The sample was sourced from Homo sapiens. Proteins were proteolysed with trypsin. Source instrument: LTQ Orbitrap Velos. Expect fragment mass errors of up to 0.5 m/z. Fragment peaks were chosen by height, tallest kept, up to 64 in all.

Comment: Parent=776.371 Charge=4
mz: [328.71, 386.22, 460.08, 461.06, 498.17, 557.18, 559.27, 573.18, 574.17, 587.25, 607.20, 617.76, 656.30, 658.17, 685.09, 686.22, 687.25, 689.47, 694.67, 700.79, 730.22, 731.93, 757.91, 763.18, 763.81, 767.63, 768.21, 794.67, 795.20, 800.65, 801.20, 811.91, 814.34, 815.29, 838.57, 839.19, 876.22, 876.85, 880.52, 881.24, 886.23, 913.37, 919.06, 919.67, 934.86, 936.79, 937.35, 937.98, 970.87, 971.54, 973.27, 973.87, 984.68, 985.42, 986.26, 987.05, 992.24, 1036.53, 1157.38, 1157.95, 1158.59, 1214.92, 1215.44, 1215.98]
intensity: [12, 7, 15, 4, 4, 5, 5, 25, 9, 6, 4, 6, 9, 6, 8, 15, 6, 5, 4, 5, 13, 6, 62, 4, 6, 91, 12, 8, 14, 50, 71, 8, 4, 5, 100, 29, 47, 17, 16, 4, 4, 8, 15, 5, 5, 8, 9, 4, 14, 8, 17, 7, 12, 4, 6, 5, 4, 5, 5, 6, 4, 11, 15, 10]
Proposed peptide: QGYQLIEGNQVLHSFTAVCQDDGTWHR
Estimated confidence: very high
PTMs: none | Formula: C135H200N40O43S | Intensity explained: 48% | Bond coverage: 14 of 26 | From protein: Complement C1r subcomponent (C1R, P00736) | Protein's organism: Homo sapiens | Order not fixed by the main ion series: Q1-G2, G8-V11, F15-V18, C19-D21, G23-T24, W25-R27
Marked peaks:
498.17  y3
656.30  y5
328.71  y5 2+
386.22  y6 2+
559.27  y9 2+
768.21  y13 2+
811.91  y14 2+
880.52  y15 2+
937.35  y16 2+
757.91  y20 3+
800.65  y21 3+
838.57  y22 3+
876.22  y23 3+
919.06  y24 3+
973.27  y25 3+
460.08  b4-NH3
573.18  b5-NH3
814.34  b7-H2O
984.68  b18-H2O 2+
461.06  b4-NH3 13C
574.17  b5-NH3 13C